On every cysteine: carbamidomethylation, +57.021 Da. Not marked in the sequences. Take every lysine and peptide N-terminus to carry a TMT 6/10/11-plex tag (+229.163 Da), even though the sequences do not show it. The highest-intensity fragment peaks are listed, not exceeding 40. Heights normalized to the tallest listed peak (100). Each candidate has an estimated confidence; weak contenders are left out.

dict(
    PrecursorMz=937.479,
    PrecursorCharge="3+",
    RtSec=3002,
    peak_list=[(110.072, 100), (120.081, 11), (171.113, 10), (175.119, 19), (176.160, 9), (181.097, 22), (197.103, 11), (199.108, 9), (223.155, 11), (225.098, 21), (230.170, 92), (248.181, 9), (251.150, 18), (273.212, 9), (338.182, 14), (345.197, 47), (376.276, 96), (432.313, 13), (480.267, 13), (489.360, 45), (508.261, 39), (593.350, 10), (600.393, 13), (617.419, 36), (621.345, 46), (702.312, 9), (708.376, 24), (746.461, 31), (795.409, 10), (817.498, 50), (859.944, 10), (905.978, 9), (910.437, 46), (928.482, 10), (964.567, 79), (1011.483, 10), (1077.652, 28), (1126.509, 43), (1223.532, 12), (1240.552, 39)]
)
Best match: DYLSSDTDNPTASHLFAEQLK, confident
PTMs: only the fixed ones; Formula: C118[13C]8H194N28[15N]2O42; Protein match: Unconventional myosin-Ig (Myo1g, Q5SUA5); Location: 844-864; Species: Mus musculus; Neutral mass: 2809.415 Da
Fragment annotation:
- 110.07: imm H
- 376.28: y1
- 230.17: whole tag
- 964.57: y6
- 817.50: y5
- 345.20: b1
- 910.44: b6
- 621.35: b3
- 489.36: y2
- 1126.51: b8
- 1240.55: b9
- 508.26: b2
- 617.42: y3
- 746.46: y4
- 1077.65: y7
- 708.38: b4
- 181.10: internal-PT-18
- 225.10: internal-SH
- 251.15: internal-HL
- 338.18: internal-SHL
- 480.27: a2
- 600.39: y3-17
- 1223.53: b9-17
- 120.08: imm F
- 223.16: internal-HL-28
- 197.10: internal-SH-28
- 171.11: internal-PT-28
- 1011.48: b7
- 795.41: b5
- 593.35: a3
- 199.11: internal-PT

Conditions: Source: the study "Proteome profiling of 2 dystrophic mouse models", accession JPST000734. In terms of species, the sample is from Mus musculus. The sample: strain: C57BL/6 background; material: tibialis anterior muscle; health: mixed: healthy and Duchenne muscular dystrophy models; time: 16 weeks of age; multiplexed genotypes: wild type, mdx, mdx52 (3 mice each); fraction: IEF fraction 25. Digestion of the proteins employed trypsin. The spectra come from Q Exactive, and fragmentation was by HCD.